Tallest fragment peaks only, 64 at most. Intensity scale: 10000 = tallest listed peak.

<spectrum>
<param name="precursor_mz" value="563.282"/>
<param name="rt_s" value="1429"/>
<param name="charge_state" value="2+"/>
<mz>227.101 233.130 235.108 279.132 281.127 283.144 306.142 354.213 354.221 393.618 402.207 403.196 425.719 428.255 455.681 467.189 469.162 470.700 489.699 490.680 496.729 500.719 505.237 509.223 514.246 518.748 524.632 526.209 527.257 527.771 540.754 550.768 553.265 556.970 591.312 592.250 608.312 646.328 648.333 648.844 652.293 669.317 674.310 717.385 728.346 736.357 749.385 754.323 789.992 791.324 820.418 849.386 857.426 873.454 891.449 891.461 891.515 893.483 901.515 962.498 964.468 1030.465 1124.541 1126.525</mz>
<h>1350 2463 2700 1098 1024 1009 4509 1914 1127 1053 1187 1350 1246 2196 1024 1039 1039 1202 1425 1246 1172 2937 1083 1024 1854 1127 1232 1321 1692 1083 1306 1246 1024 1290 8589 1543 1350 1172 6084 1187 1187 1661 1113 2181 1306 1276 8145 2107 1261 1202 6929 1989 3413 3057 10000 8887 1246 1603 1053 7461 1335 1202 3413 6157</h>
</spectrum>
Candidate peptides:
1. YAAATGPEFAK [99%]
Mods: none; Molecular formula: C52H76N12O16; Explained intensity: 38%; Cleavages seen: 6 of 10
Matched peaks:
235.108 b2+
306.142 b3+
402.207 y8-NH3++
591.312 y5+
648.333 y6+
749.385 y7+
820.418 y8+
873.454 y9-H2O+
891.461 y9+
962.498 y10+

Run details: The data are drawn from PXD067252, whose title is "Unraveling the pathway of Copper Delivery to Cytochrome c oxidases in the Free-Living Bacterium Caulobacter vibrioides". Species: Caulobacter vibrioides NA1000. Experimental condition: strain: NA1000; material: whole cells. The digestion used trypsin. Source instrument: timsTOF Pro.